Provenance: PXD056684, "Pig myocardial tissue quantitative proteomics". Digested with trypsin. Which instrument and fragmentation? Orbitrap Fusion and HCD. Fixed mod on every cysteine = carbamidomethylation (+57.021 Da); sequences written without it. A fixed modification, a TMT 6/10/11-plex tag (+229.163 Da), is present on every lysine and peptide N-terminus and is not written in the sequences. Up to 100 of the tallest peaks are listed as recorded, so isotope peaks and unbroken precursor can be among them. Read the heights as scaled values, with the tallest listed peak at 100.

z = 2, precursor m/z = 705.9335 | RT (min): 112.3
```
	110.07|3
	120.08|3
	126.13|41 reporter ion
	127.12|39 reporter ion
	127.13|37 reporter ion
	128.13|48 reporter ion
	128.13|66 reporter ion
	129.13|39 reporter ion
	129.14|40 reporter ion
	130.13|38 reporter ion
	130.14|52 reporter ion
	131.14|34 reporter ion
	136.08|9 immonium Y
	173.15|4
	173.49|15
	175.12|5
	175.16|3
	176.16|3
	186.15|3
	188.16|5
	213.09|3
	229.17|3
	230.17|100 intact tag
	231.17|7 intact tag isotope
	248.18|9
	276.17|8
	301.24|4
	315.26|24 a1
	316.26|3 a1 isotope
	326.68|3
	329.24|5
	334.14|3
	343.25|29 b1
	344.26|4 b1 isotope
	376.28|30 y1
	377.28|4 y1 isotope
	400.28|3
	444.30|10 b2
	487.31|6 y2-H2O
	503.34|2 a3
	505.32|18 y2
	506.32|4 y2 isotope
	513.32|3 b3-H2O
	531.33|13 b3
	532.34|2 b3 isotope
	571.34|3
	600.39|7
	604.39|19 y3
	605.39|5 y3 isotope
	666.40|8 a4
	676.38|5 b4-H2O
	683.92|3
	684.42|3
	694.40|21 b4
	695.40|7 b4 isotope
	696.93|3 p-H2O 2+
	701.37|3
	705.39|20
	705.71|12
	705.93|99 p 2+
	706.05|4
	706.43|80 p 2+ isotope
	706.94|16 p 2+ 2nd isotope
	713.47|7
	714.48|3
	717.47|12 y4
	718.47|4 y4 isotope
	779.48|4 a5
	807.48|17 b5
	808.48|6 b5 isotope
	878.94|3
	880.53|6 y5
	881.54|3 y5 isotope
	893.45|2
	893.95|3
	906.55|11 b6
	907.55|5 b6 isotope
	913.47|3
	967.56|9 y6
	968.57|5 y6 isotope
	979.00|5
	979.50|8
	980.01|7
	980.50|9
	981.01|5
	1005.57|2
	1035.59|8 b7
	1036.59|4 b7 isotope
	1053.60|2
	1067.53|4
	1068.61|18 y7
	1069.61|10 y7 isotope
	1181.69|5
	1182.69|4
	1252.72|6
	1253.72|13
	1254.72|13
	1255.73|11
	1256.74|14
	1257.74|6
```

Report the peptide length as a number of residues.
Length: 8 residues.

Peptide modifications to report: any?
The answer is no.

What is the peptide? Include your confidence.
1) ITSYIVEK (99%)
Looks chimeric with: ISGLIYEETR, charge 2, m/z 705.40; its peaks: y1 = 175.12; y2 = 276.17; b4 = 600.39; b5 = 713.47; y8 = 980.50; b7 = 1005.57; y9 = 1067.53